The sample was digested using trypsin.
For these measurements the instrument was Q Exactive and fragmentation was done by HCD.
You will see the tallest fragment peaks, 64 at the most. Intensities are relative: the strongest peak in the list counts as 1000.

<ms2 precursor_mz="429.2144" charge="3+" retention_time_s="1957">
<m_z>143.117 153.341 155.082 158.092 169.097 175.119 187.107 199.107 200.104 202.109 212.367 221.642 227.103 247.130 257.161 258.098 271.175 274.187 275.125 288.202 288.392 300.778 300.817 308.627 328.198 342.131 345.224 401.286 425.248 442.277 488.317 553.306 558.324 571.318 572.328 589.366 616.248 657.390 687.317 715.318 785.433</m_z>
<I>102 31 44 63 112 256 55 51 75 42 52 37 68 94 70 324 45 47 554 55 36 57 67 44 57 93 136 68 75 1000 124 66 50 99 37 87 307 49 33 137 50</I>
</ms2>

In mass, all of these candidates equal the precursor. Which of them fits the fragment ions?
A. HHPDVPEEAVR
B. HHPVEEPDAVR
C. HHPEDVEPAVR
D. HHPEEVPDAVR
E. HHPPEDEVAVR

HHPEDVEPAVR, choice C. Counting the matched b and y ions gives 4 for A, 4 for B, 10 for C, 4 for D and 4 for E.

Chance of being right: 0.99
Interpreted peaks: 158.092 = y1-NH3; 169.097 = internal PA; 175.119 = y1; 199.107 = internal PE-CO; 221.642 = y4^2; 227.103 = internal PE; 247.130 = a2; 257.161 = y2-NH3; 274.187 = y2; 275.125 = b2; 308.627 = b5^2; 328.198 = y3-NH3; 342.131 = internal PED; 345.224 = y3; 425.248 = y4-NH3; 442.277 = y4; 553.306 = y5-H2O; 571.318 = y5; 616.248 = b5; 687.317 = a6; 715.318 = b6